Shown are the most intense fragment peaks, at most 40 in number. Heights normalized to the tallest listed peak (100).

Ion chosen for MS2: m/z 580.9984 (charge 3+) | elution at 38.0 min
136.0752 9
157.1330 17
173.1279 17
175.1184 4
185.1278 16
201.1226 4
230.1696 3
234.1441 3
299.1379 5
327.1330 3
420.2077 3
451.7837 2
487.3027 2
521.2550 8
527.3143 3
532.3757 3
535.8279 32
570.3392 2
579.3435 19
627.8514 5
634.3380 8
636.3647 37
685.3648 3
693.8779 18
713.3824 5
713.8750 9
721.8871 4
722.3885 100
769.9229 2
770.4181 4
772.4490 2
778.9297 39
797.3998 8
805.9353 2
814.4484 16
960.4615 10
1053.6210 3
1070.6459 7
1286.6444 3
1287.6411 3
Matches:
- LALGDNSPALQEK(+229.16)R (confident, 99%)
Modified residues: a TMT 6/10/11-plex tag on K13
Calculated monoisotopic mass: 1739.9733 Da
Matched intensity: 80%
Organism: Felis catus
Observed mass: 1739.973 Da
What each peak is:
136.0752 9 unassigned
157.1330 17 a2
173.1279 17 unassigned
175.1184 4 y1
185.1278 16 b2
201.1226 4 unassigned
230.1696 3 whole tag
234.1441 3 unassigned
299.1379 5 unassigned
327.1330 3 unassigned
420.2077 3 unassigned
451.7837 2 y5²⁺
487.3027 2 y6²⁺
521.2550 8 unassigned
527.3143 3 y7-NH3²⁺
532.3757 3 y2
535.8279 32 y7²⁺
570.3392 2 y8-H2O²⁺
579.3435 19 y8²⁺
627.8514 5 y9-NH3²⁺
634.3380 8 unassigned
636.3647 37 y9²⁺
685.3648 3 y10-NH3²⁺
693.8779 18 y10²⁺
713.3824 5 y11-H2O²⁺
713.8750 9 y11-NH3²⁺
721.8871 4 unassigned
722.3885 100 y11²⁺
769.9229 2 y12-H2O²⁺
770.4181 4 y12-NH3²⁺
772.4490 2 y4-NH3
778.9297 39 y12²⁺
797.3998 8 unassigned
805.9353 2 y13-NH3²⁺
814.4484 16 y13²⁺
960.4615 10 unassigned
1053.6210 3 y7-NH3
1070.6459 7 y7
1286.6444 3 unassigned
1287.6411 3 unassigned

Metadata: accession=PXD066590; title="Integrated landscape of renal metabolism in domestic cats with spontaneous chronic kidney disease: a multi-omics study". In terms of species, the sample is from Felis catus. Proteins were proteolysed with trypsin. Analysis was carried out on Orbitrap Fusion Lumos.